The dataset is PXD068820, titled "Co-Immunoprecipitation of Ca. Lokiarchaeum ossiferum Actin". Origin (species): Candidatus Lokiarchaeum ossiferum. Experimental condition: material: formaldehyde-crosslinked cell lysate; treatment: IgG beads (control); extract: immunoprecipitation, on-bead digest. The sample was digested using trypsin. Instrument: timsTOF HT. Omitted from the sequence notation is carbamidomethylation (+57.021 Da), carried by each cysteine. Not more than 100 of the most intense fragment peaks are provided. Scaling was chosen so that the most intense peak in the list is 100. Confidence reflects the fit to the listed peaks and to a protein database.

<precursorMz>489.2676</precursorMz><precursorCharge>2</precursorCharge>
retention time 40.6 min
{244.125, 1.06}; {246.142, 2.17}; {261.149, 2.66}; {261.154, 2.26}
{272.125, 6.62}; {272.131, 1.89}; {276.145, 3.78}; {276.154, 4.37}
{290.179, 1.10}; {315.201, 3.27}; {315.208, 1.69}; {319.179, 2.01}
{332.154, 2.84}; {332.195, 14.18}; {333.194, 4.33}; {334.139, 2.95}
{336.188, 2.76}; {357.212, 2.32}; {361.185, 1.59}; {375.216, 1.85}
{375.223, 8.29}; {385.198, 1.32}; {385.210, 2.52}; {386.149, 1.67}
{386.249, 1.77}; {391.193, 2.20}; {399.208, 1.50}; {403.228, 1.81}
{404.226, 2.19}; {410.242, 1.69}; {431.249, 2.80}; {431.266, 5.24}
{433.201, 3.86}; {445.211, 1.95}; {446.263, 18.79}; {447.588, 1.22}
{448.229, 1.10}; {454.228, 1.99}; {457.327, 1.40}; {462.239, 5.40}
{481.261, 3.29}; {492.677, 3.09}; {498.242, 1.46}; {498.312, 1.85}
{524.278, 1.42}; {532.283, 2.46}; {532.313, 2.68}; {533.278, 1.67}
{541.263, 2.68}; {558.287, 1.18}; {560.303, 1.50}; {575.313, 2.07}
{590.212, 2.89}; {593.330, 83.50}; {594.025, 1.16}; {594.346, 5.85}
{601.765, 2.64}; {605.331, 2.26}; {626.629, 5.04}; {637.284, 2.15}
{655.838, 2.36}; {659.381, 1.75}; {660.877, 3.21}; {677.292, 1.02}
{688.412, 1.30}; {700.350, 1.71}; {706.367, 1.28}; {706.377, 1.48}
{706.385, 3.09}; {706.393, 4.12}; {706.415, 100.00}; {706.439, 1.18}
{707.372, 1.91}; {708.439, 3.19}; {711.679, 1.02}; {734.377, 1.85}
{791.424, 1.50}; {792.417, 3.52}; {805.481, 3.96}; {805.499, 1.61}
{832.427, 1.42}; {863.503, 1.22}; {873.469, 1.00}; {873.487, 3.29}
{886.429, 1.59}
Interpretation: DGVIFAVEK 0.99
Error: -2.4 ppm; Matched intensity: 62%; Backbone bonds with an ion: 6 of 8; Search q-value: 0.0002; Source protein: Proteasome subunit alpha (NEF87_002554, A0ABY6HRY4); Protein positions: 39-47; Taxon: Candidatus Lokiarchaeum; Measured neutral mass: 976.521 Da; Residues the ladder does not order: D1-G2, E8-K9
Peak identities:
244.125: a3
272.125: b3
276.154: y2
332.195: internal-IFA
357.212: y3-H2O
375.223: y3
385.210: b4
431.266: internal-VIFA
446.263: y4
532.283: b5
575.313: y5-H2O
593.330: y5
688.412: y6-H2O
706.415: y6
805.481: y7